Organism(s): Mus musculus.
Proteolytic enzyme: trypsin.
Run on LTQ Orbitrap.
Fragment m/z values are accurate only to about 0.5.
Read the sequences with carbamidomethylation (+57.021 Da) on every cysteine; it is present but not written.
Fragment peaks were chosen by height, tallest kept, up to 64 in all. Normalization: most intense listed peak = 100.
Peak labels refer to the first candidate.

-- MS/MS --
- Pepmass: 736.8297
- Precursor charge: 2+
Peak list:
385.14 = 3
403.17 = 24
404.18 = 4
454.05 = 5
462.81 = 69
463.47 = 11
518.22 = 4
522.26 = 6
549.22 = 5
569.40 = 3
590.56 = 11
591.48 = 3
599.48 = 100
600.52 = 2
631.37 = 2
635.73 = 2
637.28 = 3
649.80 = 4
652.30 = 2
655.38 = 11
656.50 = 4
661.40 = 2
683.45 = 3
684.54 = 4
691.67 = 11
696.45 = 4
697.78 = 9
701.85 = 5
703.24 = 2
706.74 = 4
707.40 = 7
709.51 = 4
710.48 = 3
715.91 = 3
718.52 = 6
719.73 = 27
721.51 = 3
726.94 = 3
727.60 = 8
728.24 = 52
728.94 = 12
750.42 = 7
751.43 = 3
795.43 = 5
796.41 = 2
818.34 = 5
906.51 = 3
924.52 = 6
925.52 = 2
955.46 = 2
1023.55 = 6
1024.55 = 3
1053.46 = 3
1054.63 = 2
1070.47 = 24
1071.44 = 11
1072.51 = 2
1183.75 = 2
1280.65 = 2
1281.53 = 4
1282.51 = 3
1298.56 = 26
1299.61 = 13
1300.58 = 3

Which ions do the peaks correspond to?
403.17 (y3 +IDR), 518.22 (y4 +D), 655.38 (y5 +H), 924.52 (y7 +LR), 462.81 (y7^2), 599.48 (y10^2 +SAD), 549.22 (b5), 818.34 (b7 +LR), 955.46 (b8 +H), 1070.47 (b9 +D), 1298.56 (b11 +ID), 385.14 (y3-H2O), 637.28 (y5-H2O), 906.51 (y7-H2O), 590.56 (y10-H2O^2), 1053.46 (b9-NH3), 1280.65 (b11-H2O), 1281.53 (b11-NH3), 728.24 (parent-H2O^2), 404.18 (y3+i), 656.50 (y5+i), 925.52 (y7+i), 1054.63 (b9-NH3+i), 1071.44 (b9+i), 1282.51 (b11-NH3+i), 1299.61 (b11+i)

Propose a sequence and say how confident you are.
CDSADLRHDIDR
Match confidence: 99%

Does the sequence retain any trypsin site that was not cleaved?
1: after R7.